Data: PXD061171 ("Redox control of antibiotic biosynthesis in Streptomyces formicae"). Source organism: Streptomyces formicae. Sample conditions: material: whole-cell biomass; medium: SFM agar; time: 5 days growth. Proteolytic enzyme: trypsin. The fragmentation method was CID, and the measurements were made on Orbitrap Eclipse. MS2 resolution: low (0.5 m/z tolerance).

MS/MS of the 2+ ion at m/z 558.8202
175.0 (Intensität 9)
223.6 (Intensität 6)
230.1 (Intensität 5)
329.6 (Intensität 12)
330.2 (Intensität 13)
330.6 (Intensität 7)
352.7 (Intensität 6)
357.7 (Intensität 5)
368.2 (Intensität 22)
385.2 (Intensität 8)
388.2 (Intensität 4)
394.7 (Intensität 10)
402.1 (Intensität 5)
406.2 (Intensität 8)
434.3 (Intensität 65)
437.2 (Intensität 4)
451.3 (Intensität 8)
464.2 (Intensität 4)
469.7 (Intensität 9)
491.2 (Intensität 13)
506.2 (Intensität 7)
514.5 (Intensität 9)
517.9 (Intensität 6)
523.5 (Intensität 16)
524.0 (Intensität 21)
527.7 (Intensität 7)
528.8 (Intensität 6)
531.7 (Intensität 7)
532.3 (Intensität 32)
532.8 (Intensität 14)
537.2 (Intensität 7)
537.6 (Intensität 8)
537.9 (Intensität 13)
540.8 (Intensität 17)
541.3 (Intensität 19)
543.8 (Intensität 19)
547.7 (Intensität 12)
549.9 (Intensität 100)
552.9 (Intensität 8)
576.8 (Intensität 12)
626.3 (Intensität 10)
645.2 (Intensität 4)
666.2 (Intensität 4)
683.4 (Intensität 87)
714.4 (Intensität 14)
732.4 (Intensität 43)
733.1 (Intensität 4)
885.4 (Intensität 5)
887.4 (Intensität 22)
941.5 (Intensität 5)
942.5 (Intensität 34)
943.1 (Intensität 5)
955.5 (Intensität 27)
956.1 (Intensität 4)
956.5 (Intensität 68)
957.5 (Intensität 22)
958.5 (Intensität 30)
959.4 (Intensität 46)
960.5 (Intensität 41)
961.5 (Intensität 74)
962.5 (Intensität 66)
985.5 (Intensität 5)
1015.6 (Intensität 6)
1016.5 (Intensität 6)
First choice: (tmtpro)-EGPGSPLR
Confidence in the match: 95%
Mods: a TMTpro tag on the N-terminus
Calculated monoisotopic mass: 1115.6260 Da
Error: -0.1 ppm
Intensity explained: 35%
Bonds covered: 5 of 7
Protein match: Alpha-glucosidase (KY5_2226, A0A291Q728)
Precursor neutral mass: 1115.626 Da
Order taken from the database: P3-G4, P6-L7
Assignments: 549.9 [parent-H2O(2+)], 683.4 [y7], 434.3 [b1], 732.4 [b5], 942.5 [b7], 368.2 [y3-NH3], 714.4 [b5-H2O], 491.2 [b2], 626.3 [y6], 175.0 [y1], 406.2 [a1], 385.2 [y3], 645.2 [b4]